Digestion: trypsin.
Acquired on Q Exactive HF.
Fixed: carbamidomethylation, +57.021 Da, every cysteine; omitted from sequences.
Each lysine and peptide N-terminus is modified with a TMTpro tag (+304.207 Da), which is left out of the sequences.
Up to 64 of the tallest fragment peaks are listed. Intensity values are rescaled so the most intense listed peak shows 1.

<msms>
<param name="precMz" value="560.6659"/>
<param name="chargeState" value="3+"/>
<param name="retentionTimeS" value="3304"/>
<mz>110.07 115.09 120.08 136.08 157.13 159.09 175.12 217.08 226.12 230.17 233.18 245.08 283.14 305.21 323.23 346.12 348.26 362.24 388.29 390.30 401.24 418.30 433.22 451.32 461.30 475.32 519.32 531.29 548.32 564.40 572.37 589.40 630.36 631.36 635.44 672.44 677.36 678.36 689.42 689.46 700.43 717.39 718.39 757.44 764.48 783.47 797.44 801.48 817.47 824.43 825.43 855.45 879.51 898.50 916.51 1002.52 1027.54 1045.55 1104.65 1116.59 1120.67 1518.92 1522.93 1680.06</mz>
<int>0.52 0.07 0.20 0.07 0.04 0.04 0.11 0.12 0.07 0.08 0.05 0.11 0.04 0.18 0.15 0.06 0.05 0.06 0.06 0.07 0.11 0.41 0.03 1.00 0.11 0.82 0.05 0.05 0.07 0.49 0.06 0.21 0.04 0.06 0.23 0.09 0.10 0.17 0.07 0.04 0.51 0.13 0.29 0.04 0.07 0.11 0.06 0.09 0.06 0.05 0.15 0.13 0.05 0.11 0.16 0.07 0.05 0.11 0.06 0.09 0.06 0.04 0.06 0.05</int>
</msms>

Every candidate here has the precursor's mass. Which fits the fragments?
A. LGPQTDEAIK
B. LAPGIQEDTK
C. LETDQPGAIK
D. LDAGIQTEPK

Option A, LGPQTDEAIK. Matched b and y ions: 13 for A, 2 for B, 6 for C and 2 for D.

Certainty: 0.99
Peak identities:
217.08 internal TD
226.12 internal PQ
245.08 internal DE
283.14 internal GPQ
305.21 cleaved tag
346.12 internal TDE
390.30 a1
418.30 b1
451.32 y1
475.32 b2
564.40 y2
572.37 b3
635.44 y3
672.44 a4
700.43 b4
764.48 y4
783.47 b5-H2O
801.48 b5
879.51 y5
898.50 b6-H2O
916.51 b6
1027.54 b7-H2O
1045.55 b7
1116.59 b8